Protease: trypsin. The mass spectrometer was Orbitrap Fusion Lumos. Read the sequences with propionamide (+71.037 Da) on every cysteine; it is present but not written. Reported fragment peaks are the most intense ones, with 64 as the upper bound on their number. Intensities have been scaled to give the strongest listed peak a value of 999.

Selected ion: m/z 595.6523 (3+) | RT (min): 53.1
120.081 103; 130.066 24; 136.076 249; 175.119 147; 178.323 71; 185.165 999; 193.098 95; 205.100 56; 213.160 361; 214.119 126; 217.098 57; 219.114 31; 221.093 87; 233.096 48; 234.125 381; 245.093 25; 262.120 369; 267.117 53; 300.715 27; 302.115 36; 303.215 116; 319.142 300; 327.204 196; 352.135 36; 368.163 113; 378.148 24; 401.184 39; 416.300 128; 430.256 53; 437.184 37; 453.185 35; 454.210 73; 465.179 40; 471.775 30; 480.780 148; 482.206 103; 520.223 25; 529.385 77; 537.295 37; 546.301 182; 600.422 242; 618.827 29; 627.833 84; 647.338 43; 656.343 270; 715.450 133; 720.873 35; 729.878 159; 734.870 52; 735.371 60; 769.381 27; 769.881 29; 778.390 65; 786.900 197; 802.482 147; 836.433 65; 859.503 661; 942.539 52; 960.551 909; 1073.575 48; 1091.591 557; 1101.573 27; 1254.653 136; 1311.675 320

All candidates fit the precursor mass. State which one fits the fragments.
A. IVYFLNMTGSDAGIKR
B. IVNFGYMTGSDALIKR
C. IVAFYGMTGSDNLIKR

B fits best.

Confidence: 99%
Explained peaks: a2 at 185.165, y9 at 960.551, y8 at 859.503, y10 at 1091.591, internal NF-CO at 234.125, internal NF at 262.120, b2 at 213.160, y12 at 1311.675, internal NFG at 319.142, y12++ at 656.343, Imm-Y at 136.076, y5 at 600.422, y14++ at 786.900, b3 at 327.204, y10++ at 546.301, y13++ at 729.878, y9++ at 480.780, y7 at 802.482, y1 at 175.119, y11 at 1254.653, y6 at 715.450, y3 at 416.300, internal VN at 214.119, y2 at 303.215, internal FGY at 368.163, Imm-F at 120.081, internal NFGY at 482.206, internal GY-CO at 193.098, internal GY at 221.093, y11++ at 627.833, y4 at 529.385, y14-NH3++ at 778.390, y15++ at 836.433, internal FG at 205.100, y8++ at 430.256, y9-H2O at 942.539, y10-H2O at 1073.575, internal MT at 233.096, y12-H2O++ at 647.338, y10-H2O++ at 537.295, internal GYM at 352.135, y13-H2O++ at 720.873, internal GYMT at 453.185, y9-H2O++ at 471.775, y11-H2O++ at 618.827, y5++ at 300.715